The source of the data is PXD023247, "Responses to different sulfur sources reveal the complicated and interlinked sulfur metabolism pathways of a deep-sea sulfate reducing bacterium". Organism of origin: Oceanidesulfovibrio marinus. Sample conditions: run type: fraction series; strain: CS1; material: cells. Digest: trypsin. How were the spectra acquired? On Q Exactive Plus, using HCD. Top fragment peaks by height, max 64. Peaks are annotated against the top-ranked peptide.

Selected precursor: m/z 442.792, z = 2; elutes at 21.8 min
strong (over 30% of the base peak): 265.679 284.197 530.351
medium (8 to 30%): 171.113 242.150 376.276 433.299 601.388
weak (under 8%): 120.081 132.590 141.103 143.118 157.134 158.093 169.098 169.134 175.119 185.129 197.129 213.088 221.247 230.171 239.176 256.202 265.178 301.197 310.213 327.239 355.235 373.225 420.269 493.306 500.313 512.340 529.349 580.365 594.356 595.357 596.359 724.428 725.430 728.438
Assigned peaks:
mz,ion
376.276,y1 +K[TMT6plex]
433.299,y2 +G
530.351,y3 +P
601.388,y4 +A
301.197,y4++
171.113,b2 +LG
284.197,b3 +L
355.235,b4 +A
512.340,y3-H2O
143.118,a2
256.202,a3
327.239,a4
141.103,internal AP-CO
157.134,internal LA-CO
169.098,internal AP
185.129,internal LA
242.150,internal GLA
230.171,cleaved tag
Candidate: LGLAPGK[TMT6plex]
P(correct): 0.98
PTMs: a TMT 6/10/11-plex tag on K7
Elemental formula: C38[13C]4H74N9[15N]O10
Calculated monoisotopic mass: 883.5694 Da
Matched intensity: 68%
Bond coverage: 5 of 6
Source protein: Transporter (DQK91_07560, A0A6P1ZIP5)
Protein's organism: Oceanidesulfovibrio marinus
Neutral mass: 883.569 Da